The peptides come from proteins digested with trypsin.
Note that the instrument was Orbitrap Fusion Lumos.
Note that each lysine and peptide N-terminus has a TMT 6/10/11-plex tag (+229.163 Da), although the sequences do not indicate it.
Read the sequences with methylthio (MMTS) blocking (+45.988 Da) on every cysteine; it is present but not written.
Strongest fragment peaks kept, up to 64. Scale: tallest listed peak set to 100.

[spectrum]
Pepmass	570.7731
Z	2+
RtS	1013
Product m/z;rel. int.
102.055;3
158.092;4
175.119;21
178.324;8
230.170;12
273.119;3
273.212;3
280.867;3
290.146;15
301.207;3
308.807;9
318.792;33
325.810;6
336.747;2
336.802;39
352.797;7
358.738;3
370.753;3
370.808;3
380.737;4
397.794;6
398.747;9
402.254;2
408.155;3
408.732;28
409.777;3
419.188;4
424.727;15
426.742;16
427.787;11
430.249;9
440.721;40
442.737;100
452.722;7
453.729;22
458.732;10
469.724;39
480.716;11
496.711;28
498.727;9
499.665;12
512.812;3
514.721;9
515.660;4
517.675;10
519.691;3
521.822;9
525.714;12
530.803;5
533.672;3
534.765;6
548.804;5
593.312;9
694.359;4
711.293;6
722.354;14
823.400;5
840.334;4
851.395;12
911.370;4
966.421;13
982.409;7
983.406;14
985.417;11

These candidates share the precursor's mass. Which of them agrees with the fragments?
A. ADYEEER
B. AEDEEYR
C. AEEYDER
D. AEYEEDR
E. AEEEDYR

Option D.

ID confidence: very high, 99%
Interpreted peaks: 175.119 = y1 | 290.146 = y2 | 722.354 = b4 | 966.421 = b6 | 851.395 = b5 | 230.170 = tag ion | 430.249 = b2 | 593.312 = b3 | 711.293 = y5 | 823.400 = a5 | 419.188 = y3 | 694.359 = a4 | 840.334 = y6 | 158.092 = y1-NH3 | 301.207 = b1 | 102.055 = imm(E) | 273.212 = a1 | 273.119 = y2-NH3 | 402.254 = a2